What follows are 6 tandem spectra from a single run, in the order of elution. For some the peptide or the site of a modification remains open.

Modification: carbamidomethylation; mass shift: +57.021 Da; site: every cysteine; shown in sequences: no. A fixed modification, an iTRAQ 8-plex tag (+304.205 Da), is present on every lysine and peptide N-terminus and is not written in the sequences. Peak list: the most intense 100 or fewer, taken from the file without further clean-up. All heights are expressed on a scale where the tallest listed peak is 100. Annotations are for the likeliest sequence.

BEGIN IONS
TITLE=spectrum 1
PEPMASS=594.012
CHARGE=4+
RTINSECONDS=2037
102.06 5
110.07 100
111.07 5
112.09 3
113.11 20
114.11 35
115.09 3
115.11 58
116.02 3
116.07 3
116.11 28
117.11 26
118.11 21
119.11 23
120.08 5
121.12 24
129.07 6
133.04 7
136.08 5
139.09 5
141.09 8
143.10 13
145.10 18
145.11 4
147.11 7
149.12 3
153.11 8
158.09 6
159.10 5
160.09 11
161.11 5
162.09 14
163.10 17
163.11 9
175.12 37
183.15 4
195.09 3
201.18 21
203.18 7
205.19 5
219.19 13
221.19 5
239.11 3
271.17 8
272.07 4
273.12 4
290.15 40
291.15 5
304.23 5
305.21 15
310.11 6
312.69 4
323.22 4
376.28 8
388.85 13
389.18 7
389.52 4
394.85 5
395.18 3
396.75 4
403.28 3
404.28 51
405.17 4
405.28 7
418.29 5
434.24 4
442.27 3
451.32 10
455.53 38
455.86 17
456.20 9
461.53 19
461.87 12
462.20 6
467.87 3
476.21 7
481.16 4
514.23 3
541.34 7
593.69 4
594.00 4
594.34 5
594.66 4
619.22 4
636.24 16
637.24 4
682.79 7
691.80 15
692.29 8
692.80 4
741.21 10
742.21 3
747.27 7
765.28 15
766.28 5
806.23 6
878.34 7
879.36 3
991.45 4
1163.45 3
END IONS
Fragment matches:
175.12 y(1)
290.15 y(2)
405.17 y(3)
476.21 y(4)
636.24 y(5)
765.28 y(6)
991.45 y(8)
404.28 b(1)
541.34 b(2)
271.17 b(2)^2+
691.80 b(9)^2+
461.53 b(9)^3+
158.09 y(1)-NH3
273.12 y(2)-NH3
619.22 y(5)-NH3
310.11 y(5)-NH3^2+
747.27 y(6)-H2O
312.69 b(3)-H2O^2+
682.79 b(9)-H2O^2+
376.28 a(1)
195.09 int HG
239.11 int HT
102.06 immonium E
110.07 immonium H
112.09 immonium R-NH3
133.04 immonium C(cam)
113.11 reporter ion
114.11 reporter ion
115.11 reporter ion
116.11 reporter ion
117.11 reporter ion
118.11 reporter ion
119.11 reporter ion
121.12 reporter ion
111.07 immonium H M+1
291.15 y(2) M+1
405.28 b(1) M+1
461.87 b(9)^3+ M+1
462.20 b(9)^3+ M+2
637.24 y(5) M+1
692.29 b(9)^2+ M+1
692.80 b(9)^2+ M+2
766.28 y(6) M+1
Sequence: VHTECCHGD(-h2o)LLECADDR
How sure: very weak
Other possibilities: VHTE(-h2o)CCHGDLLECADDR (very weak); VHT(-h2o)ECCHGDLLECADDR (very weak)
Species: Homo sapiens

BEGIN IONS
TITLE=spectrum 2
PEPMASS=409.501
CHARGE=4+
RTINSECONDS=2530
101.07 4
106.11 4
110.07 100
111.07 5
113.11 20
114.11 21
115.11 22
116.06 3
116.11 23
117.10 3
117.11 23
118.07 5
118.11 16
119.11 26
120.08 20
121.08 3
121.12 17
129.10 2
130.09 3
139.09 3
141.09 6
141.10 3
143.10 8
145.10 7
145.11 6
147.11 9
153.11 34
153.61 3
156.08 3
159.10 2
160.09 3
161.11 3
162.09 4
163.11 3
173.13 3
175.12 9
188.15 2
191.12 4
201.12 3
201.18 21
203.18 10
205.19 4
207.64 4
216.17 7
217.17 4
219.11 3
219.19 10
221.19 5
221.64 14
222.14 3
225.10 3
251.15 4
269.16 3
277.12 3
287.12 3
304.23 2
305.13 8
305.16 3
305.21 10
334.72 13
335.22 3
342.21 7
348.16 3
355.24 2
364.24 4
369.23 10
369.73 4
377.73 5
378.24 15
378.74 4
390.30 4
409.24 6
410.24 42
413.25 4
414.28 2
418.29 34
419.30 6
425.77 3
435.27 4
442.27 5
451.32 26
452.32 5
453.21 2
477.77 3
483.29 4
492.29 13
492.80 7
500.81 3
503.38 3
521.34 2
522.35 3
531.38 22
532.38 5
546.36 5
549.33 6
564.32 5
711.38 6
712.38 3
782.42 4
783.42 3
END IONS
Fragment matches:
451.32 y(1)
522.35 y(2)
418.29 b(1)
531.38 b(2)
334.72 b(3)^2+
378.24 b(4)^2+
492.29 b(6)^2+
369.23 b(4)-H2O^2+
425.77 b(5)-H2O^2+
390.30 a(1)
503.38 a(2)
173.13 int SL-CO
201.12 int SL
225.10 int HS
251.15 int LH
453.21 int HSLD
101.07 immonium Q
110.07 immonium H
305.21 whole tag
113.11 reporter ion
114.11 reporter ion
115.11 reporter ion
116.11 reporter ion
117.11 reporter ion
118.11 reporter ion
119.11 reporter ion
121.12 reporter ion
111.07 immonium H M+1
335.22 b(3)^2+ M+1
369.73 b(4)-H2O^2+ M+1
378.74 b(4)^2+ M+1
419.30 b(1) M+1
452.32 y(1) M+1
492.80 b(6)^2+ M+1
532.38 b(2) M+1
Sequence: LLHSLDQAK with an M+2 precursor
How sure: strong
Backbone bonds with an ion: 7 of 8 | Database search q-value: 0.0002 | Species: Homo sapiens | Order not fixed by the main ion series: L5-D6

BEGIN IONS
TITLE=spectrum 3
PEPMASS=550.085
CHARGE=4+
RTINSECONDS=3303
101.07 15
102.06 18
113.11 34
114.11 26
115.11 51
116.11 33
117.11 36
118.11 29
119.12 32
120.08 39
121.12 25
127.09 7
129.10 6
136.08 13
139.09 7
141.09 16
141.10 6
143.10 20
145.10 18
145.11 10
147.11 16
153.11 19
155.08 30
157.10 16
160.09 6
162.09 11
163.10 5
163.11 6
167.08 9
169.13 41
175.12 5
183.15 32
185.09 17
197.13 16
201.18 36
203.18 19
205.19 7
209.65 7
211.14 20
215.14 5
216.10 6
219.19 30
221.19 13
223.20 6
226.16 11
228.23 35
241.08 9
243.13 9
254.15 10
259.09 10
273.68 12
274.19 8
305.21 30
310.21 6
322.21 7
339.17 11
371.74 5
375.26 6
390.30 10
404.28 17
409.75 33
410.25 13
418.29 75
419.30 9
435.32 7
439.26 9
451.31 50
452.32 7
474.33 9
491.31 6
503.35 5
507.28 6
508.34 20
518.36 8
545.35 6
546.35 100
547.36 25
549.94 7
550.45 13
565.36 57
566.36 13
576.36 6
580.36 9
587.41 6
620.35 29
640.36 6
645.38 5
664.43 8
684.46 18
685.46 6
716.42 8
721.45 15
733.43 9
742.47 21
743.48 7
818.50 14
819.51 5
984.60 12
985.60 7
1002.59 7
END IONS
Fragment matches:
451.31 y(1)
508.34 y(2)
565.36 y(3)
664.43 y(4)
721.45 y(5)
818.50 y(6)
409.75 y(6)^2+
1002.59 y(8)
418.29 b(1)
546.35 b(2)
742.47 b(4)
984.60 b(6)
491.31 y(2)-NH3
390.30 a(1)
518.36 a(2)
254.15 int PGV
310.21 int PVL
339.17 int PSPG
439.26 int PVLQ(deam)
101.07 immonium Q
305.21 whole tag
113.11 reporter ion
114.11 reporter ion
115.11 reporter ion
116.11 reporter ion
117.11 reporter ion
118.11 reporter ion
119.12 reporter ion
121.12 reporter ion
410.25 y(6)^2+ M+1
419.30 b(1) M+1
452.32 y(1) M+1
547.36 b(2) M+1
566.36 y(3) M+1
743.48 b(4) M+1
985.60 b(6) M+1
Sequence: LQPVLQ(deam)PLPSPGVGGK with an M+1 precursor
How sure: strong
Backbone bonds with an ion: 11 of 15 | Species: Homo sapiens | Order not fixed by the main ion series: P3-V4, L5-Q6, P7-L8, P9-S10

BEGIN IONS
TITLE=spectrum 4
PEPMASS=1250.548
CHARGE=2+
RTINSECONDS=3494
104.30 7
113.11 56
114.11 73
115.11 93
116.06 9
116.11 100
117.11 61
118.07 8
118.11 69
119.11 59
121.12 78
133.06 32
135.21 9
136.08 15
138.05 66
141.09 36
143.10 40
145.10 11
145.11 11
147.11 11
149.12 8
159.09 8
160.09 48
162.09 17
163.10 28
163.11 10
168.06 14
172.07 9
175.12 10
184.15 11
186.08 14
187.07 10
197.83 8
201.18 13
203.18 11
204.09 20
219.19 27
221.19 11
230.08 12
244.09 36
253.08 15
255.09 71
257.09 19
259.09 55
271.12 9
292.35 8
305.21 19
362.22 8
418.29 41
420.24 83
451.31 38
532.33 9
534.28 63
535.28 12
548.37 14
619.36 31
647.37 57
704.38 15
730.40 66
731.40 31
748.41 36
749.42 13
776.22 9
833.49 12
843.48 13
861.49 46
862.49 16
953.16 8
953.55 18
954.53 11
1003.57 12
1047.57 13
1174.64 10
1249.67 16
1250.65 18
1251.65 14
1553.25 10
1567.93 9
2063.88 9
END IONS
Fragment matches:
133.06 y(1)
420.24 b(1)
534.28 b(2)
647.37 b(3)
748.41 b(4)
861.49 b(5)
1047.57 b(6)
230.08 y(2)-NH3
730.40 b(4)-H2O
843.48 b(5)-H2O
619.36 a(3)
244.09 int GGE
159.09 immonium W
305.21 whole tag
113.11 reporter ion
114.11 reporter ion
115.11 reporter ion
116.11 reporter ion
117.11 reporter ion
118.11 reporter ion
119.11 reporter ion
121.12 reporter ion
535.28 b(2) M+1
731.40 b(4)-H2O M+1
749.42 b(4) M+1
862.49 b(5) M+1
Sequence: DNLTLWTSDQQDDDGGEGNN with an M+2 precursor
How sure: strong
Backbone bonds with an ion: 7 of 19 | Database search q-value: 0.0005 | Species: Homo sapiens | Order not fixed by the main ion series: T7-N19

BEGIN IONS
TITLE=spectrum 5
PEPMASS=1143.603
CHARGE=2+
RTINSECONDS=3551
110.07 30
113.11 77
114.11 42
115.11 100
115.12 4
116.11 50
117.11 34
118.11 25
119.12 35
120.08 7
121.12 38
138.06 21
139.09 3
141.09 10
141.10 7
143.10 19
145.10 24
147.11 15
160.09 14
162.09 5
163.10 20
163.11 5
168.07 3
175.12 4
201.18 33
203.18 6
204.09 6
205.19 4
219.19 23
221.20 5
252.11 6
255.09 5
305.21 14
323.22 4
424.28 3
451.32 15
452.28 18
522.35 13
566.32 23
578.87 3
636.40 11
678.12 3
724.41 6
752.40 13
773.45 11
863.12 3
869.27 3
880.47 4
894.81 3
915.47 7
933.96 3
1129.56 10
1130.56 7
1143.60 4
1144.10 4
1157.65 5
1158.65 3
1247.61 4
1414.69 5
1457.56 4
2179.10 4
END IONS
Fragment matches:
451.32 y(1)
522.35 y(2)
636.40 y(3)
773.45 y(4)
1157.65 y(8)
452.28 b(1)
566.32 b(2)
752.40 b(3)
915.47 b(4)
1129.56 b(6)
1414.69 b(9)
424.28 a(1)
724.41 a(3)
1143.60 prec^2+
110.07 immonium H
305.21 whole tag
113.11 reporter ion
114.11 reporter ion
115.11 reporter ion
115.12 reporter ion
116.11 reporter ion
117.11 reporter ion
118.11 reporter ion
119.12 reporter ion
121.12 reporter ion
1130.56 b(6) M+1
1144.10 prec^2+ M+1
1158.65 y(8) M+1
Sequence: FNWYVDGVEVHNAK
How sure: very strong
Backbone bonds with an ion: 10 of 13 | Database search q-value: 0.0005 | Termini: one end was not made by the enzyme | Order not fixed by the main ion series: V5-D6, G7-E9

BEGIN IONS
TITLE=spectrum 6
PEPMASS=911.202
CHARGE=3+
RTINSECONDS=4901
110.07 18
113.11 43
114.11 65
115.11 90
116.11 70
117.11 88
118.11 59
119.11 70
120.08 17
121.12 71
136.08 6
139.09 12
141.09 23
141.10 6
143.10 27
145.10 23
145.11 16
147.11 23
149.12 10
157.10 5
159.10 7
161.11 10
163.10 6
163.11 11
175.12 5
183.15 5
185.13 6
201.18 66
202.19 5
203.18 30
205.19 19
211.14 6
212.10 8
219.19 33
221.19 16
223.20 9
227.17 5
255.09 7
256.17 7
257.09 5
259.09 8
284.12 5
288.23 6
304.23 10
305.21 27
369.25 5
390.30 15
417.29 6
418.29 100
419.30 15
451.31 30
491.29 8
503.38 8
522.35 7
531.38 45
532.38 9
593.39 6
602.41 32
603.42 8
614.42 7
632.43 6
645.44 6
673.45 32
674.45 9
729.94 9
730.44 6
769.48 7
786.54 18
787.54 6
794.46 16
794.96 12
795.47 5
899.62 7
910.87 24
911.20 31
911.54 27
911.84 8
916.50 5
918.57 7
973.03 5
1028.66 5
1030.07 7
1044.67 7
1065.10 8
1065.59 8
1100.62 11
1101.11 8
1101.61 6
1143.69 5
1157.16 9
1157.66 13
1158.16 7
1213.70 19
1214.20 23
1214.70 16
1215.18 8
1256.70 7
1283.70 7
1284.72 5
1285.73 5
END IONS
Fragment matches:
451.31 y(1)
522.35 y(2)
593.39 y(3)
1044.67 y(7)
729.94 y(12)^2+
794.46 y(13)^2+
916.50 y(15)^2+
973.03 y(16)^2+
1065.10 y(18)^2+
1100.62 y(19)^2+
1157.16 y(20)^2+
418.29 b(1)
531.38 b(2)
602.41 b(3)
673.45 b(4)
786.54 b(5)
899.62 b(6)
1028.66 b(7)
1143.69 b(8)
390.30 a(1)
503.38 a(2)
910.87 prec^3+
256.17 int LAA
369.25 int LAAL
113.11 reporter ion
114.11 reporter ion
115.11 reporter ion
116.11 reporter ion
117.11 reporter ion
118.11 reporter ion
119.11 reporter ion
121.12 reporter ion
419.30 b(1) M+1
532.38 b(2) M+1
603.42 b(3) M+1
674.45 b(4) M+1
730.44 y(12)^2+ M+1
787.54 b(5) M+1
794.96 y(13)^2+ M+1
795.47 y(13)^2+ M+2
911.20 prec^3+ M+1
911.54 prec^3+ M+2
1065.59 y(18)^2+ M+1
1157.66 y(20)^2+ M+1
1158.16 y(20)^2+ M+2
Sequence: LLAALLEDEGGSGRPLLQAAK with an M+1 precursor
How sure: very strong
Backbone bonds with an ion: 13 of 20 | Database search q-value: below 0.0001 | Species: Homo sapiens | Order not fixed by the main ion series: G10-R14, P15-Q18

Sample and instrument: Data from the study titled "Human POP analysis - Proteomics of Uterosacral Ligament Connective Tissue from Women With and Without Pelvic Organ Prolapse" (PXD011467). Sample source (organism): Homo sapiens. The sample: material: uterosacral ligament connective tissue. Peptides were generated by digestion with trypsin. Instrument: Q Exactive.